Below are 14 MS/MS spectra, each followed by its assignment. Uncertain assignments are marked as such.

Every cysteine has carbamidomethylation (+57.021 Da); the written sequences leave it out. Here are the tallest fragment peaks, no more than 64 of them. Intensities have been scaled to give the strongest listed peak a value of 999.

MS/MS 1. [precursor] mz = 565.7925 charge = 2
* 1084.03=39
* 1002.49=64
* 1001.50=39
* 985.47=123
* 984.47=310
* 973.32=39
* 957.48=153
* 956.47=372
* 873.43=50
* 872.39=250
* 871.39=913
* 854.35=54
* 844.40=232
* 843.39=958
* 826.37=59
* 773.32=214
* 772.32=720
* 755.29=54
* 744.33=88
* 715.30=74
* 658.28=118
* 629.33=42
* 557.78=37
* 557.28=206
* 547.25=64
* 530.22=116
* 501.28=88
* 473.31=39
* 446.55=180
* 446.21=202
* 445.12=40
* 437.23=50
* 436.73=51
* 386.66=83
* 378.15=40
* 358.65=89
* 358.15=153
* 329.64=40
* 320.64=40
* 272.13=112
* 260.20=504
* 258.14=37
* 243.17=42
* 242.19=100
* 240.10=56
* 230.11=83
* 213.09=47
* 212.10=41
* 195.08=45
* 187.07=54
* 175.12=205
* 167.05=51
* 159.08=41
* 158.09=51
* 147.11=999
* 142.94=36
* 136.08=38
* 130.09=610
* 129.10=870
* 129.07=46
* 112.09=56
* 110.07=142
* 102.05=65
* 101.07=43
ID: EEVLRY(+79.97)IK isolated at M+1
Conf.: 95%
Assignments:
m/z 102.05: a1
m/z 129.10: y1-H2O
m/z 147.11: y1
m/z 242.19: y2-H2O
m/z 260.20: y2
m/z 358.15: b3
m/z 386.66: y5²⁺
m/z 755.29: y5-NH3
m/z 772.32: y5
m/z 773.32: y5+i
m/z 854.35: y6-NH3
m/z 871.39: y6
m/z 872.39: y6+i

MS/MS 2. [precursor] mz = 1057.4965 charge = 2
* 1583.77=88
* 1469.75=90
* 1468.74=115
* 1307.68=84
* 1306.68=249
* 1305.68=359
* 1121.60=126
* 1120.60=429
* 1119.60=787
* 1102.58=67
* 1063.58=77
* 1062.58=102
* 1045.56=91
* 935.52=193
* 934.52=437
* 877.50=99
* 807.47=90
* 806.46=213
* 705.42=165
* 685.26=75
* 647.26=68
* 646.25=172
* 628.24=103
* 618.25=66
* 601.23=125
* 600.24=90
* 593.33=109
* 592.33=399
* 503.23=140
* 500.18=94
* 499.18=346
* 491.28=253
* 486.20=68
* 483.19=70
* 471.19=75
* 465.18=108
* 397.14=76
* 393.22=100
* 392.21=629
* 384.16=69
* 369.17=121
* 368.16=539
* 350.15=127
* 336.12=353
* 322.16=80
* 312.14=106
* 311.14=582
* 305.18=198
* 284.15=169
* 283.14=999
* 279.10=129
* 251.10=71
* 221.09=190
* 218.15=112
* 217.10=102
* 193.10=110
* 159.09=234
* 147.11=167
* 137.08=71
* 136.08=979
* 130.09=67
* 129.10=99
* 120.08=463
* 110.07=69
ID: no reliable match

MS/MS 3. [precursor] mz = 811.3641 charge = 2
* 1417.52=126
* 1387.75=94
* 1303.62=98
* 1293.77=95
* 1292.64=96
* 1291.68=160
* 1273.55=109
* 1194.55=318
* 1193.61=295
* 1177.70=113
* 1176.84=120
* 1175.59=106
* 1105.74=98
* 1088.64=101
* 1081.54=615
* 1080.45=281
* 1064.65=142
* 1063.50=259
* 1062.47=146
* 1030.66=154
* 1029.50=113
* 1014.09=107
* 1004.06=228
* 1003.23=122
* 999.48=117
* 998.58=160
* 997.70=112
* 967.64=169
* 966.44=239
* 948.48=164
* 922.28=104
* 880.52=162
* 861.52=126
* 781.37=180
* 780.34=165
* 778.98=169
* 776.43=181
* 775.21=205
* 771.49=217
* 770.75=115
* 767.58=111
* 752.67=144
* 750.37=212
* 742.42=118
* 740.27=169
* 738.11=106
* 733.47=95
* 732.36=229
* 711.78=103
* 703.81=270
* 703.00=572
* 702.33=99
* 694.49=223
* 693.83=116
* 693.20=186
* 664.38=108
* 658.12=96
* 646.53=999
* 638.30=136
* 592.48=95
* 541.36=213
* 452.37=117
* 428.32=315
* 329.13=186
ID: M(+15.99)T(+79.97)PMDT(+79.97)LLPIRR isolated at M+2
Conf.: 99%
Assignments:
m/z 329.13: b2
m/z 541.36: y4
m/z 646.53: y10²⁺
m/z 767.58: y6
m/z 948.48: y7
m/z 966.44: b7
m/z 967.64: b7+i
m/z 1063.50: y8
m/z 1064.65: y8+i
m/z 1193.61: y10-H3PO4
m/z 1194.55: y9
m/z 1291.68: y10
m/z 1292.64: y10+i

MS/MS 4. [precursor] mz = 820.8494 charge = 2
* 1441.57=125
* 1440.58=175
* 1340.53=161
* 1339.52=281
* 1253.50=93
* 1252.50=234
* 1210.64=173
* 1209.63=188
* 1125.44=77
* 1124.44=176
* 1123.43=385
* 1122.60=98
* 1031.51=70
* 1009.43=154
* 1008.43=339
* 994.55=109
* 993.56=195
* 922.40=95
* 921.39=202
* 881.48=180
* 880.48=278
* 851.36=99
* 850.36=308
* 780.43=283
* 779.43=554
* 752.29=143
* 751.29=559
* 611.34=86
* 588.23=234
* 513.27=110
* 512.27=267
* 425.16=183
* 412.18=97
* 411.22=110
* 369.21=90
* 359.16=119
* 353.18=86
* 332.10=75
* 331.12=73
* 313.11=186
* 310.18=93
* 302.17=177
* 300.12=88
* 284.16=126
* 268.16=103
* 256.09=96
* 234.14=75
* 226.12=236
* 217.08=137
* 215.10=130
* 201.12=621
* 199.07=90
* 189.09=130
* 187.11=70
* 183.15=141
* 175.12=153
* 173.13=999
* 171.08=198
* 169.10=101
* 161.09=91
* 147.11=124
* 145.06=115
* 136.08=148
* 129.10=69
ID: (+42.01)-KLFSY(+79.97)TY(+79.97)FDVR
Conf.: 95%
Assignments:
m/z 171.08: b1
m/z 175.12: y1
m/z 284.16: b2
m/z 779.43: y5
m/z 780.43: y5+i
m/z 880.48: y6
m/z 881.48: y6+i
m/z 1123.43: y7
m/z 1124.44: y7+i
m/z 1252.50: b8
m/z 1253.50: b8+i
m/z 1339.52: y9-H2O or a9

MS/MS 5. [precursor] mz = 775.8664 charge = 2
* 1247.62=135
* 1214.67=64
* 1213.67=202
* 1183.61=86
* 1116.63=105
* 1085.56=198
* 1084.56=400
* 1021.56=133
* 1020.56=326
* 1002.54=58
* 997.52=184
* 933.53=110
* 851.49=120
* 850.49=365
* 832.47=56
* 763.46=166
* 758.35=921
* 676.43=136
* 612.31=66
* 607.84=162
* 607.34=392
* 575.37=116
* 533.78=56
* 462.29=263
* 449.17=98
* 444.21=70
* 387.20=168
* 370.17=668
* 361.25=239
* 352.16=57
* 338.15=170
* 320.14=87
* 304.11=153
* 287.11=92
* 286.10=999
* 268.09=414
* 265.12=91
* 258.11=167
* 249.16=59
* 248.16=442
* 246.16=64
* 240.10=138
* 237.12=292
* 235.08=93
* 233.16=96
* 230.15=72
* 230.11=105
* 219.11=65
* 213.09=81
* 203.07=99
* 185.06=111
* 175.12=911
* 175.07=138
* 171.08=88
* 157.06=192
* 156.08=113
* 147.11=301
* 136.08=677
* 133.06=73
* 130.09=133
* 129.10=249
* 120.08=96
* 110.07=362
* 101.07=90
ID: none found

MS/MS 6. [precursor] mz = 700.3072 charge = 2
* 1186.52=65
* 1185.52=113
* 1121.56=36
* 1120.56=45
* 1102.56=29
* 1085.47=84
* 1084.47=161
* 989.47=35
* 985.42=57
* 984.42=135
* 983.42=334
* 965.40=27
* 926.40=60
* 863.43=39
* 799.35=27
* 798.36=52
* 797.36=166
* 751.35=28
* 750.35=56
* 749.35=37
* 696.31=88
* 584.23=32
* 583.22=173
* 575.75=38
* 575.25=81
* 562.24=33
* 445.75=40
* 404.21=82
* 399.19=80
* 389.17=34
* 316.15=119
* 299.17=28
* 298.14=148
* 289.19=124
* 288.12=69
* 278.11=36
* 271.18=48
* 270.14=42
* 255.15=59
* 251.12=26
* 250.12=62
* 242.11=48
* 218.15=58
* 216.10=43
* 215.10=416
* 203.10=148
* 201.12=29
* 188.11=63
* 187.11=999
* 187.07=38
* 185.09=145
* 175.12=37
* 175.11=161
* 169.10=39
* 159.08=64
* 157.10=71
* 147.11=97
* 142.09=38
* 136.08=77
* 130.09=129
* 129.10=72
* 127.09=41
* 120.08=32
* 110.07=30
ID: none found

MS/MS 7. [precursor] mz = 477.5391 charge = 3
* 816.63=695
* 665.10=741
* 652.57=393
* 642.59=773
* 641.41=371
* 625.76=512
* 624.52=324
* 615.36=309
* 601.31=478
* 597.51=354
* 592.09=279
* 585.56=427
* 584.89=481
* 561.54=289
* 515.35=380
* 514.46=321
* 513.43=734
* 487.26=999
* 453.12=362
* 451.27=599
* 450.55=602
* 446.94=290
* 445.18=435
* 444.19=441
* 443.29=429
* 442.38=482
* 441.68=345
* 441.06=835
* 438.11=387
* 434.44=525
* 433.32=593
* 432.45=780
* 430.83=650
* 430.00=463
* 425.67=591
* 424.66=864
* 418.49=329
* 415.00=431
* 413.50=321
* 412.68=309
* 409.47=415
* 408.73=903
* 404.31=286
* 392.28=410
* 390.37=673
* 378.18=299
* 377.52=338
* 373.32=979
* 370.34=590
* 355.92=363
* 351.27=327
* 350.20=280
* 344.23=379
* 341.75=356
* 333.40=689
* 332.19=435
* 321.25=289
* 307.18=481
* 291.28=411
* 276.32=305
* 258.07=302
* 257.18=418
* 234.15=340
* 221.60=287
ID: Y(+79.97)RNKFQAS(+79.97)QK isolated at M+1
Conf.: 75%
Other candidates: Y(+79.97)RN(+0.98)KFQAS(+79.97)QK (15%)
Assignments (top candidate):
m/z 221.60: y3²⁺
m/z 321.25: y5²⁺
m/z 442.38: y3
m/z 513.43: y4
m/z 514.46: y4+i
m/z 641.41: y5
m/z 642.59: b9²⁺ or b4

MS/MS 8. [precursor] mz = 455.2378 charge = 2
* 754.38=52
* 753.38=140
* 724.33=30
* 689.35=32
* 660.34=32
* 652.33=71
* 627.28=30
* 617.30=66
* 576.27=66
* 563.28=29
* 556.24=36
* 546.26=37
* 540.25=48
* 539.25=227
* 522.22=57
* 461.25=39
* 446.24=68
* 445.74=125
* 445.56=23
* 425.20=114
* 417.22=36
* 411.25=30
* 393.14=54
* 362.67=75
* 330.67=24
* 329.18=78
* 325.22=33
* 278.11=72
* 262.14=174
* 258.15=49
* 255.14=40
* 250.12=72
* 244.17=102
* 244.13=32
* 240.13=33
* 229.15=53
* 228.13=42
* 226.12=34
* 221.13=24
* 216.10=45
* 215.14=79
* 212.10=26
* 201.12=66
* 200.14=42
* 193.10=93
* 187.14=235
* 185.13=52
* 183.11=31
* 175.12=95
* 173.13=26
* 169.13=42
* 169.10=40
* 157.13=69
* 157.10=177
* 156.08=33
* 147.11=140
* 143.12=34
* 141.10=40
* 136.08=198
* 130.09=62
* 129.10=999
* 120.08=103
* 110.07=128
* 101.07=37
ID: KQ(+0.98)LQS(+79.97)PK
Conf.: 45%
Other candidates: KQLQS(+79.97)PK isolated at M+1 (40%)
Assignments (top candidate):
m/z 101.07: a1
m/z 129.10: y1-H2O
m/z 147.11: y1
m/z 226.12: y2-H2O
m/z 240.13: b2-H2O
m/z 244.17: y2
m/z 258.15: b2
m/z 393.14: y3-H2O
m/z 411.25: y3
m/z 522.22: y4-NH3
m/z 539.25: y4
m/z 540.25: y4+i
m/z 652.33: y5

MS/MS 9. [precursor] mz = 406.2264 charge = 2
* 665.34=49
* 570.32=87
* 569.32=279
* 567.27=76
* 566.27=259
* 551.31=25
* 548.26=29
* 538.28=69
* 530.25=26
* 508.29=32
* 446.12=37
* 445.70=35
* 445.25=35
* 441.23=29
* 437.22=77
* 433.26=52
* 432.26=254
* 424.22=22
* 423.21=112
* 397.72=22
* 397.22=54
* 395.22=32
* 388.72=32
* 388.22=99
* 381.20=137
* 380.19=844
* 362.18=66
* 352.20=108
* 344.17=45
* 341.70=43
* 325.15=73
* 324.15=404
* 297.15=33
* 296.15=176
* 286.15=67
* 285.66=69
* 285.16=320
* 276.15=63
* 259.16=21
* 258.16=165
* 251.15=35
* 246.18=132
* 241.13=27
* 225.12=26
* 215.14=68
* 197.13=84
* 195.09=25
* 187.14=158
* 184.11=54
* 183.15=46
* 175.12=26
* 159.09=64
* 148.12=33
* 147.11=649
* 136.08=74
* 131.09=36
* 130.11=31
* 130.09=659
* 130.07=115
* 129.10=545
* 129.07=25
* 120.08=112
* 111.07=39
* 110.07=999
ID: KLT(+79.97)AAVK isolated at M+1
Conf.: 98%
Assignments:
m/z 129.10: y1-H2O
m/z 130.09: y1-NH3
m/z 147.11: y1
m/z 225.12: b2-NH3
m/z 246.18: y2
m/z 285.16: y5²⁺
m/z 388.22: y4
m/z 395.22: a3
m/z 423.21: b3
m/z 424.22: b3+i
m/z 548.26: b5-NH3
m/z 551.31: y5-H2O
m/z 566.27: b6-H3PO4
m/z 567.27: b6-H3PO4+i
m/z 569.32: y5
m/z 570.32: y5+i
m/z 665.34: y6-NH3

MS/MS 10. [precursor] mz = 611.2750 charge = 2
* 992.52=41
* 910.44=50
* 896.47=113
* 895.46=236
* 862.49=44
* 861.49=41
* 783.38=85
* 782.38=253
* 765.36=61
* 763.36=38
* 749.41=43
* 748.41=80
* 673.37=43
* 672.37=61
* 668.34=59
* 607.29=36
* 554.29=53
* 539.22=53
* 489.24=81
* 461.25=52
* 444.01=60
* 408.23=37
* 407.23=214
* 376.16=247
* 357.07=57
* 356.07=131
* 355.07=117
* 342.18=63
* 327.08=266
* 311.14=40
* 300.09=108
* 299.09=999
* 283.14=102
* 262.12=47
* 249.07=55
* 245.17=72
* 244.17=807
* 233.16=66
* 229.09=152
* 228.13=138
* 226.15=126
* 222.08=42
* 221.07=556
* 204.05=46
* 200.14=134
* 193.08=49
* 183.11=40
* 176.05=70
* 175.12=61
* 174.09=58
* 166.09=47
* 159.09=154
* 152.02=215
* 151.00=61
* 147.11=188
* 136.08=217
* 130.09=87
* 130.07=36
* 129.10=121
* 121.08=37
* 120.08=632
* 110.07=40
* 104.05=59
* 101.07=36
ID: unidentified

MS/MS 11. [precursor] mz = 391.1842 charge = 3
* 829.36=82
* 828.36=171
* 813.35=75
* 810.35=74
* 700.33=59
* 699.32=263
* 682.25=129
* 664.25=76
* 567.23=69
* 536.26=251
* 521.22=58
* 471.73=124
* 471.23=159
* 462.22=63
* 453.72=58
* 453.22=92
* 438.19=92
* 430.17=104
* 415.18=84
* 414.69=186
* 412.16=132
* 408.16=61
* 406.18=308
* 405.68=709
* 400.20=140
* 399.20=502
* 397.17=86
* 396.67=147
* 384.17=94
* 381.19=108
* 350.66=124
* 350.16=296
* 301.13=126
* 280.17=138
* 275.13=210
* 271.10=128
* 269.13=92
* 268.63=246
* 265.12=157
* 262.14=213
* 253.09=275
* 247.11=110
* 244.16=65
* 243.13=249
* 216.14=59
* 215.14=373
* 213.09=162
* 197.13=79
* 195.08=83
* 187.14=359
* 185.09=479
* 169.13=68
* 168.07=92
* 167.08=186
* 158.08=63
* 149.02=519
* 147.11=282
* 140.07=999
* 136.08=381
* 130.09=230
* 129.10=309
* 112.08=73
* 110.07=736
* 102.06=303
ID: ELVGAGT(+79.97)AM(+15.99)PK isolated at M+2
Conf.: 99%
Assignments:
m/z 102.06: a1
m/z 129.10: y1-H2O
m/z 147.11: y1
m/z 215.14: a2
m/z 243.13: b2
m/z 350.66: y6²⁺
m/z 381.19: b4-H2O or b8-H2O²⁺
m/z 399.20: b4
m/z 400.20: b4+i
m/z 414.69: y8²⁺ or b9-H3PO4²⁺
m/z 462.22: y4
m/z 471.73: y10-H3PO4²⁺
m/z 521.22: y10²⁺
m/z 810.35: y8-H2O
m/z 828.36: y8
m/z 829.36: y8+i

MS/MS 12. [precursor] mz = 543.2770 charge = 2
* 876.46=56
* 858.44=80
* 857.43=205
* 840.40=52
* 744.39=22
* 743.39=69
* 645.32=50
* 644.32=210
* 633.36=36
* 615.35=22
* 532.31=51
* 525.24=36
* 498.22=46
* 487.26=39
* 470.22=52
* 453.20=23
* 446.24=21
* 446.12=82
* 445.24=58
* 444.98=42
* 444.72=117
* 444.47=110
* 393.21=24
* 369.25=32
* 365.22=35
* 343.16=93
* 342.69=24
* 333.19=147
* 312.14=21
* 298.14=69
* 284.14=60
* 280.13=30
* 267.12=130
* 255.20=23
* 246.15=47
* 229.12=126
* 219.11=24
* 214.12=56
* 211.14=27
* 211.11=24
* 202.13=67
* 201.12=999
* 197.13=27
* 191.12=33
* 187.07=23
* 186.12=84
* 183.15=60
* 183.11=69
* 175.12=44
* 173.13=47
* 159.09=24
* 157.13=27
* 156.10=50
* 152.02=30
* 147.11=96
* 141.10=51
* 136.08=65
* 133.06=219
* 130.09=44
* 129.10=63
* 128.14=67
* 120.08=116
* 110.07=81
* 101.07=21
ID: none found

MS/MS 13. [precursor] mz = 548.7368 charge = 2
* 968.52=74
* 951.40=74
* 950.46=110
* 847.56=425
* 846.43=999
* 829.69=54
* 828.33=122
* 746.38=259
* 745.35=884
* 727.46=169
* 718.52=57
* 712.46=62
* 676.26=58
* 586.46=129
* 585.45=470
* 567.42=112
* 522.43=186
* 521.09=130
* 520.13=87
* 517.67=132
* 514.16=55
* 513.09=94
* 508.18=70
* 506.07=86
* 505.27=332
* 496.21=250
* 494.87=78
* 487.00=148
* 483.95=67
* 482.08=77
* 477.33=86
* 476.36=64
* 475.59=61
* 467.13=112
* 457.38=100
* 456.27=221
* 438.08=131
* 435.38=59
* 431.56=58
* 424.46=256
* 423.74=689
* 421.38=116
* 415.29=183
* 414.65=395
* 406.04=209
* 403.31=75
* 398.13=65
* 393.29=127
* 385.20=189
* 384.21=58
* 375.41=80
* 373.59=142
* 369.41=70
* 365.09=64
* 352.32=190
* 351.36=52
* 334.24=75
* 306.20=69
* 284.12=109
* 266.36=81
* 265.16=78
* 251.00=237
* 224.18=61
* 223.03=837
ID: HLTT(+79.97)S(+79.97)LHK
Conf.: 45%
Other candidates: HLT(+79.97)TS(+79.97)LHK (35%); HLT(+79.97)T(+79.97)SLHK (15%)
Assignments (top candidate):
m/z 223.03: a2
m/z 251.00: b2
m/z 266.36: y2-H2O
m/z 284.12: y2
m/z 334.24: b3-H2O
m/z 352.32: b3
m/z 423.74: y6²⁺
m/z 435.38: b4-H3PO4
m/z 745.35: y5
m/z 746.38: y5+i
m/z 828.33: y6-H2O
m/z 846.43: y6
m/z 847.56: y6+i
m/z 950.46: b7
m/z 951.40: b7+i

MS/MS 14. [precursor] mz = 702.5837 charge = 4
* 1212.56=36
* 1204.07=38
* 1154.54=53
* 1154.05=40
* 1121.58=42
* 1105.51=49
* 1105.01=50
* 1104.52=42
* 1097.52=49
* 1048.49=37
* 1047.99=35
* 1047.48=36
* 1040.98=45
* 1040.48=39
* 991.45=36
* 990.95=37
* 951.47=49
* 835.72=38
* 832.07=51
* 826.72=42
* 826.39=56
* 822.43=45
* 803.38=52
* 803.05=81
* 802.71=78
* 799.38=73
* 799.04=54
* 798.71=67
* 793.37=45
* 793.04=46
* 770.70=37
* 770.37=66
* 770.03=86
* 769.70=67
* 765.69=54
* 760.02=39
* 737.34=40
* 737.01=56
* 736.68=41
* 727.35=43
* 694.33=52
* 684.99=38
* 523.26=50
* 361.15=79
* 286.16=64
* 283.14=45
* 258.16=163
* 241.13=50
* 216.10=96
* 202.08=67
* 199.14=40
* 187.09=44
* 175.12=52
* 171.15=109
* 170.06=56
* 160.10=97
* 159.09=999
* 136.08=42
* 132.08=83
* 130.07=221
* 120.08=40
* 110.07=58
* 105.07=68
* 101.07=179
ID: no peptide assigned

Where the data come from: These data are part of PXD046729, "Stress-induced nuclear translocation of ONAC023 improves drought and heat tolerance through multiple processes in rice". Species: Oryza sativa. The study asks how the rice NAC transcription factor ONAC023 is moved into the nucleus under drought and heat stress. Anti-FLAG immunoprecipitation followed by mass spectrometry was done on seedlings of a line overexpressing FLAG-tagged ONAC023 and on wild-type seedlings, after drought or heat stress, in two repeats, to find interacting proteins. Seedlings crosslinked with EGS and formaldehyde, proteins extracted and immunoprecipitated with anti-FLAG magnetic beads, eluted, briefly run on SDS-PAGE, in-gel trypsin digestion; LC-MS/MS on Orbitrap Velos Pro. What were the spectra measured on? LTQ Orbitrap Velos. Fragments were measured at unit resolution, so match them within 0.5 m/z.